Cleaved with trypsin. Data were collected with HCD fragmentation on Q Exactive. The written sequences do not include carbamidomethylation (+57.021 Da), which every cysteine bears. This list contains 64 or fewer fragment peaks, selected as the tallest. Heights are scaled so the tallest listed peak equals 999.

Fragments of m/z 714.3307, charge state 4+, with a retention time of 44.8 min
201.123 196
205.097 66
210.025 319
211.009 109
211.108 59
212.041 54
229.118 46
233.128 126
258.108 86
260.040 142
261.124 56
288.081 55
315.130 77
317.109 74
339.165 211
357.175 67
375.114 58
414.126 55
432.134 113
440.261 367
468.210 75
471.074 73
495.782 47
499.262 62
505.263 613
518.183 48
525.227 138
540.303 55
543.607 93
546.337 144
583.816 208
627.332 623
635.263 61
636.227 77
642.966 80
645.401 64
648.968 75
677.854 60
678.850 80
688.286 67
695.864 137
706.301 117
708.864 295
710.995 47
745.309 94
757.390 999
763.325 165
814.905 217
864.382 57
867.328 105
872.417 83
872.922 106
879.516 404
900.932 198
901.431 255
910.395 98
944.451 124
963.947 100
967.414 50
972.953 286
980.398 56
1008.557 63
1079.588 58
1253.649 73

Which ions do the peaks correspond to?
m/z 546.34: y5+
m/z 645.40: y6+ +V
m/z 879.52: y8+ +PH
m/z 440.26: y8++
m/z 1008.56: y9+ +E
m/z 1079.59: y10+ +A
m/z 540.30: y10++
m/z 583.82: y11++ +S
m/z 1253.65: y12+ +S
m/z 627.33: y12++
m/z 708.86: y13++ +Y
m/z 757.39: y14++ +P
m/z 505.26: y14+++
m/z 814.91: y15++ +D
m/z 543.61: y15+++
m/z 872.42: y16++ +D
m/z 900.93: y17++ +G
m/z 944.45: y18++ +S
m/z 972.95: y19++ +G
m/z 648.97: y19+++
m/z 229.12: b2+ +EV
m/z 357.18: b3+ +Q
m/z 706.30: b6+ +EGY
m/z 763.33: b7+ +G
m/z 910.40: b8+ +F
m/z 967.41: b9+ +G
m/z 495.78: y9-H2O++
m/z 963.95: y19-H2O++
m/z 211.11: b2-H2O+
m/z 339.17: b3-H2O+
m/z 468.21: b4-H2O+
m/z 525.23: b5-H2O+
m/z 688.29: b6-H2O+
m/z 745.31: b7-H2O+
m/z 201.12: a2+
m/z 205.10: internal GF
m/z 233.13: internal PY-CO
m/z 258.11: internal QE
m/z 261.12: internal PY
m/z 288.08: internal GDD
m/z 315.13: internal QEG
m/z 317.11: internal GSGD
m/z 375.11: internal SGDD
m/z 635.26: internal PYSSAE
m/z 872.92: y16++ isotope
m/z 901.43: y17++ isotope

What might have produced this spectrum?
EVQEGYGFGSGDDPYSSAEPHVSGVKR [0.99]

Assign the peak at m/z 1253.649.
m/z 1253.649 is y12+: the last 12 residues (SSAEPHVSGVKR), charge 1+.

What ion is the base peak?
It is y14++ at m/z 757.390: the last 14 residues (PYSSAEPHVSGVKR), charge 2+.

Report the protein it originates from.
Transcription intermediary factor 1-beta (TRIM28, Q13263), residues 444 to 470.